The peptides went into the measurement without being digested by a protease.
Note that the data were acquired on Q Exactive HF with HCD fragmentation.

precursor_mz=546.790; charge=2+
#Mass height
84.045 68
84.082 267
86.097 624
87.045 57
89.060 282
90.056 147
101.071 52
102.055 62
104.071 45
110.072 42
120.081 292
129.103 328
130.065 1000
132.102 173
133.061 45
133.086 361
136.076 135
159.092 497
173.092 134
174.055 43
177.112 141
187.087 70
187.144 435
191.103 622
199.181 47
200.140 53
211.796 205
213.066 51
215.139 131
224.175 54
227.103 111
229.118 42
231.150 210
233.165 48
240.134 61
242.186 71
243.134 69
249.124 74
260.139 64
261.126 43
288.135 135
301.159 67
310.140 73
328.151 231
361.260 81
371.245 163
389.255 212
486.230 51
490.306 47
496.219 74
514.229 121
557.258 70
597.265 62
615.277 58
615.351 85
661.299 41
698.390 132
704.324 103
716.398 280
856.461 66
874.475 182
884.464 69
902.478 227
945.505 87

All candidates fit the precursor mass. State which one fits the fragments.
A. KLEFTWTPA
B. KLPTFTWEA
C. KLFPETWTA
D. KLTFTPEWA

C
b and y ions matched in the spectrum: 2 for A, 3 for B, 8 for C and 3 for D.

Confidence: 99%
Ions assigned: 90.056 -> y1 | 191.103 -> y2 | 704.324 -> y6 | 242.186 -> b2 | 389.255 -> b3 | 615.351 -> b5 | 716.398 -> b6 | 902.478 -> b7 | 173.092 -> y2-H2O | 224.175 -> b2-H2O | 371.245 -> b3-H2O | 698.390 -> b6-H2O | 884.464 -> b7-H2O | 361.260 -> a3 | 310.140 -> internal PET-H2O | 328.151 -> internal PET | 514.229 -> internal PETW | 615.277 -> internal PETWT | 84.045 -> E-H2O immonium | 84.082 -> K-NH3 immonium | 86.097 -> L/I immonium | 102.055 -> E immonium | 120.081 -> F immonium | 159.092 -> W immonium